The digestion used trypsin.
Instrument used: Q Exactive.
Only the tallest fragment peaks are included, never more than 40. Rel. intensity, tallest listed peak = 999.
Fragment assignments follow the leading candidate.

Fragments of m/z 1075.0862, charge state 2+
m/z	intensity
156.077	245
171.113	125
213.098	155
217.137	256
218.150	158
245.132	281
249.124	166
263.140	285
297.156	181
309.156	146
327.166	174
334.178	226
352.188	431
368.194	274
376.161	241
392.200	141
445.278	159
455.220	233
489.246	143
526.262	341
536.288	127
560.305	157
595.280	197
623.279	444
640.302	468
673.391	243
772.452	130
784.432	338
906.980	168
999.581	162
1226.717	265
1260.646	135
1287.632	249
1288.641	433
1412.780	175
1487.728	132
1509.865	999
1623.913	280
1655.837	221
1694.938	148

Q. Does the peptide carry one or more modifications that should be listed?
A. No, nothing to report.

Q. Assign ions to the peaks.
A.
ion	m/z
a2	171.113
y2	218.150
b3-H2O	309.156
b3	327.166
y4	445.278
b4	455.220
b5	526.262
y5	560.305
b6-NH3	623.279
b6	640.302
y6	673.391
y7	772.452
y9	999.581
y11	1226.717
y14	1509.865
y15	1623.913
y16	1694.938

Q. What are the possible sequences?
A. PTQQANPSVNLNLVLDQVAK [99%]

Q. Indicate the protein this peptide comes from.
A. Transcription termination/antitermination protein NusA (nusA, Q1DAM8), residues 2 to 21.

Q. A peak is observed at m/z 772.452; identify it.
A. Peak m/z 772.452 -> y7: the last 7 residues (VLDQVAK), charge 1+.

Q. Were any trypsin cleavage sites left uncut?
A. The peptide contains none.